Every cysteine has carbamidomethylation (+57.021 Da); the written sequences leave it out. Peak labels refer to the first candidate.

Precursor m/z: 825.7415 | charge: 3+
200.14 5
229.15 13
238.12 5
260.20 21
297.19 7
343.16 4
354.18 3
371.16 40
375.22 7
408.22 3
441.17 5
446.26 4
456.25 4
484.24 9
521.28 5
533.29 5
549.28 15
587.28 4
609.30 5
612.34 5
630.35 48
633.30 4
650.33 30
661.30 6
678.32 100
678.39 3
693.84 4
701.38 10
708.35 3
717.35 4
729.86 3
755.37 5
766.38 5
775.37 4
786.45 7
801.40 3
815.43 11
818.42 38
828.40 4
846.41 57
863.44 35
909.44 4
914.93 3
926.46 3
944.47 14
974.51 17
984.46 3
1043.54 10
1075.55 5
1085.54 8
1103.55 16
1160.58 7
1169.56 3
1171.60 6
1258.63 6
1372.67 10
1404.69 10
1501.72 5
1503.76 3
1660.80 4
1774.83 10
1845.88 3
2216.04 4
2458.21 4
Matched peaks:
200.14 int(AK)
260.20 y2
297.19 int(PAK)
343.16 int(VEN)
371.16 int(PSAD)
375.22 y3
446.26 y4
484.24 int(PSADI)
521.28 a5
533.29 y5
549.28 b5
609.30 b12++
612.34 y6-H2O
630.35 y6
650.33 a6
661.30 b6-NH3
678.32 b6
701.38 y7
766.38 b16++
775.37 b7
815.43 y8
818.42 a8
828.40 b8-H2O
846.41 b8
914.93 b19-NH3++
926.46 y9-H2O
944.47 y9
974.51 b9
1043.54 y10
1075.55 a10
1085.54 b10-H2O
1103.55 b10
1160.58 b11
1171.60 y12
1258.63 y13
1372.67 y15
1501.72 y16
1660.80 b17
1774.83 b18
1845.88 b19
2216.04 b23
Peptide: RGTSFEPAKEGGSGAVENAPSADIK, 99%
Calculated monoisotopic mass: 2474.2037 Da
Precursor mass error: -0.4 ppm
Intensity explained: 81%
Bond coverage: 18 of 24
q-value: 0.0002
Protein match: Probable electron transfer flavoprotein subunit alpha, mitochondrial (F27D4.1, Q93615)
Organism: Caenorhabditis elegans
Order not fixed by the main ion series: R1-F5, G14-A15, I24-K25

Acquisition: Sampled organism(s): Caenorhabditis elegans. Sample details: strain: syp-4::ha(ie29); gfp::cosa-1(meIs8); genotype: HA-tagged SYP-4, GFP-tagged COSA-1; material: meiotic nuclei from germline; time: young adult (48 hours after L1); medium: peptone-enriched nematode growth medium with E. coli OP50; treatment: bait: anti-HA antibody (SYP-4::HA); extract: anti-HA immunoprecipitation, in-gel digestion. The proteins had been digested by chymotrypsin.